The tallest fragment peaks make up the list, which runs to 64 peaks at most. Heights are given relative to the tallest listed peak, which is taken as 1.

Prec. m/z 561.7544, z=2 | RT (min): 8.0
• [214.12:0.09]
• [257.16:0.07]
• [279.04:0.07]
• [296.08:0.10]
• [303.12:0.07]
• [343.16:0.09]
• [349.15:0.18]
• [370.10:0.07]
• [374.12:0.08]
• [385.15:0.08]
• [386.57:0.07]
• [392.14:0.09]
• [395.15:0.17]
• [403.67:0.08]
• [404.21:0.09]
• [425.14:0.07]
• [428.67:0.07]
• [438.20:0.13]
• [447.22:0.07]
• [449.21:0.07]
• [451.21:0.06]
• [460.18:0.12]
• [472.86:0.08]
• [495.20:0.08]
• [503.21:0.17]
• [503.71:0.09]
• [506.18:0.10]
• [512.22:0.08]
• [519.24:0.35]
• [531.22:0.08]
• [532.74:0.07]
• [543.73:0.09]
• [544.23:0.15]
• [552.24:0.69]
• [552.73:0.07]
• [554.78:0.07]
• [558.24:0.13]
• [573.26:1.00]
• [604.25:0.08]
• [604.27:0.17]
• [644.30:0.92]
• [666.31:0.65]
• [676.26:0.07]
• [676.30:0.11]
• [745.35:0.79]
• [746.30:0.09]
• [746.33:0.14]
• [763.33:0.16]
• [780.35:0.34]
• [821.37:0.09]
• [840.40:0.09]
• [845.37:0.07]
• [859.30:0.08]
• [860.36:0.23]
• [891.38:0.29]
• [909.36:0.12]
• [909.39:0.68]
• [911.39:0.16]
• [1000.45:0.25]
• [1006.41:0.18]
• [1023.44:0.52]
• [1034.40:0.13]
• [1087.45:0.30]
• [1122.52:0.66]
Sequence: VNENFDEQK (prob. 99%)
Monoisotopic mass: 1121.4989 Da
Precursor error: -4.2 ppm
Share of listed intensity explained: 32%
Protein: Putative pyridoxal reductase (YPR127W, Q06494)
Protein positions: 309-317
Precursor neutral mass: 1121.494 Da
Peak labels:
909.39	y7
666.31	y5
1023.44	y8
519.24	y4
780.35	y6
891.38	y7-H2O
1006.41	y8-NH3
503.21	y8-H2O^2+
604.27	b5
763.33	y6-NH3
404.21	y3
503.71	y8-NH3^2+
343.16	b3
214.12	b2
512.22	y8^2+
257.16	y2-H2O

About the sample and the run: The specimen is from Saccharomyces cerevisiae. Sample conditions: strain: BY4741; material: isolated vacuoles; genotype: wild type; time: stationary phase. The digesting enzyme was trypsin. MS used: timsTOF Pro.